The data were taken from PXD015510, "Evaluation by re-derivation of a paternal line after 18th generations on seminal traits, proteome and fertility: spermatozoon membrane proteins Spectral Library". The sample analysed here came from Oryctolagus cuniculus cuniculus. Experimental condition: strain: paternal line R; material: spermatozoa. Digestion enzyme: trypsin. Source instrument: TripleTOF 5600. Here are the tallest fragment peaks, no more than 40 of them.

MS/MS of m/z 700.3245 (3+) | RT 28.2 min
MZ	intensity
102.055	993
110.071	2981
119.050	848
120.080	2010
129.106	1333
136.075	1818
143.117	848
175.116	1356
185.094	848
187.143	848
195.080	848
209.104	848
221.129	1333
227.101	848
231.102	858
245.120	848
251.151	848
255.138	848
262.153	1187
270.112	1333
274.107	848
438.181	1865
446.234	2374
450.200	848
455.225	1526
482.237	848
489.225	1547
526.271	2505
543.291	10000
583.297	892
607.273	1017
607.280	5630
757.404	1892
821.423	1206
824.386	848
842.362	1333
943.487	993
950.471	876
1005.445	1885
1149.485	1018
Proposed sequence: GFLHAGGDSYSGETIPM(ox)TSR
Confidence: 90%
Modifications: oxidation on M17
Monoisotopic mass: 2097.9426 Da
Mass error: +4.3 ppm
Matched intensity: 48%
Protein match: Protein-glutamine gamma-glutamyltransferase K (TGM1, P22758)
Residues: 814-833
Neutral mass: 2097.952 Da
Labelled peaks:
102.055,imm. E
110.071,imm. H
120.080,imm. F
136.075,imm. Y
175.116,y1
209.104,internal HA
245.120,y2-NH3
251.151,internal LH
262.153,y2
446.234,y4-CH4SO
526.271,b5
583.297,b6
607.280,y5
821.423,y7
842.362,b9
950.471,y8
1005.445,b10
1149.485,b12